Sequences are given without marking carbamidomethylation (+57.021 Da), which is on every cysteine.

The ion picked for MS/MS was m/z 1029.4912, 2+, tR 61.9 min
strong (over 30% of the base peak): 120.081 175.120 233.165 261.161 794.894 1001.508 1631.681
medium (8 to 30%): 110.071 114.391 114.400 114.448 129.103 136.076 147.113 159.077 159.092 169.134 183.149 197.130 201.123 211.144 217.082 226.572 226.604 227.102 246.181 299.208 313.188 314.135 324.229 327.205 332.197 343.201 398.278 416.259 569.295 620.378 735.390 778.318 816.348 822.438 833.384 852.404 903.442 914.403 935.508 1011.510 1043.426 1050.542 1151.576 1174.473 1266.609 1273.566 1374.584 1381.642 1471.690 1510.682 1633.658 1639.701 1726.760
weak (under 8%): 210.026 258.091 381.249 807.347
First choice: LFASEEDDTDLSDNFIVK, confident, 99%
Mods: none
Formula: C90H136N20O35
Share of listed intensity explained: 33%
Bond coverage: 14 of 17
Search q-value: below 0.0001
Observed mass: 2056.968 Da
Order not fixed by the main ion series: L1-F2, N14-I16
Annotation: 120.081 immonium F, 129.103 y1-H2O+, 147.113 y1+, 233.165 a2+, 246.181 y2+, 261.161 b2+, 332.197 b3+, 620.378 y5+, 735.390 y6+, 822.438 y7+, 935.508 y8+, 1050.542 y9+, 1151.576 y10+, 1266.609 y11+, 1381.642 y12+, 1510.682 y13+, 1639.701 y14+, 1726.760 y15+

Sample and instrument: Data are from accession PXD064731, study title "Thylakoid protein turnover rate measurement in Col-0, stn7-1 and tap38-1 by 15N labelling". The sample under study is from Arabidopsis thaliana. Recorded for this sample: strain: Col-0; genotype: wild type; treatment: 15N metabolic labelling. For digestion, trypsin was used. Fragmentation by HCD; spectra measured on Orbitrap Exploris 240.